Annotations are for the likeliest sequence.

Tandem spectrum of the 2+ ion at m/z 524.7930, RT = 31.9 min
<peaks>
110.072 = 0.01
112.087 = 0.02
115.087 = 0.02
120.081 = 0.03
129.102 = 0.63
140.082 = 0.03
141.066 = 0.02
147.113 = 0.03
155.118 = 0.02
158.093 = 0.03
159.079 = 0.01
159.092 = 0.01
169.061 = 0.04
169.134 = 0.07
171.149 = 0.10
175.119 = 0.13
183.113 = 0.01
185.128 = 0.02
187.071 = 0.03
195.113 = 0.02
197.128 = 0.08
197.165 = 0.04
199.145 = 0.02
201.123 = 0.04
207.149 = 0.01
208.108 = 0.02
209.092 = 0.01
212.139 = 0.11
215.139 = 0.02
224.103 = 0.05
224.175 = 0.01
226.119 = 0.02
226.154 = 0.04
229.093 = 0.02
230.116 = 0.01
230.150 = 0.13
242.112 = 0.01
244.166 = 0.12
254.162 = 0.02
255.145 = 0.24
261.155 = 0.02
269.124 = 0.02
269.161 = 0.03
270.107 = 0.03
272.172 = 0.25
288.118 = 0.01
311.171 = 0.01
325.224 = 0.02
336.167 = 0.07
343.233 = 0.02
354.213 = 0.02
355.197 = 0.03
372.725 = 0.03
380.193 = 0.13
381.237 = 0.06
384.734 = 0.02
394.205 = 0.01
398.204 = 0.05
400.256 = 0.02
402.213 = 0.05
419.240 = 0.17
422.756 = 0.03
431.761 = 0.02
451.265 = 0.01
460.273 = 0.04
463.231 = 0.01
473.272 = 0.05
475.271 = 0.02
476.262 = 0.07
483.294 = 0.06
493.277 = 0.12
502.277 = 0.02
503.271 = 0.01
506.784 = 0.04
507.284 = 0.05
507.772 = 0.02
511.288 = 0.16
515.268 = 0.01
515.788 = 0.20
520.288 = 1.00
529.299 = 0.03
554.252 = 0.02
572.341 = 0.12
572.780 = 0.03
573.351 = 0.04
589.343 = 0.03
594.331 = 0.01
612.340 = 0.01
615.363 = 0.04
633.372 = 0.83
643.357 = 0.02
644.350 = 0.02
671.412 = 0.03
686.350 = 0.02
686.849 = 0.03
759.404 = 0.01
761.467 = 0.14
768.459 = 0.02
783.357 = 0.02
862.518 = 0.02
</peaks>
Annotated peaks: y1 +R (175.119), y2 +P (272.172), y3 +F (419.240), y4 +T (520.288), y5 +I (633.372), y6 +K (761.467), y6^2 (381.237), y7 +T (862.518), y7^2 (431.761), y8^2 +G (460.273), b2 +EG (187.071), b3 +T (288.118), b5 +KI (529.299), y1-17 (158.093), y2-18 (254.162), y2-17 (255.145), y3-17 (402.213), y4-18 (502.277), y5-18 (615.363), y6-17^2 (372.725), y7-18^2 (422.756), y8-18^2 (451.265), b2-18 (169.061), b3-18 (270.107), b4-18 (398.204), b5-18 (511.288), b6-18 (612.340), b7-18 (759.404), a2 (159.079), p-18^2 (515.788), int IT-18 (197.128), int TK-18 (212.139), int IT (215.139), int TK (230.150), int TKI-18 (325.224), int TKI (343.233), int GTKI (400.256), immonium R-17 (112.087), immonium F (120.081)
Matches:
#1 EGTKITFPR: high
Mods: none
Molecular formula: C47H77N13O14
Calculated mass: 1047.5713 Da
Error: +0.1 ppm
Share of listed intensity explained: 61%
Neutral mass: 1047.571 Da

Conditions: Taxonomy: Homo sapiens. The sample was digested using trypsin. Precursor fragmentation: HCD.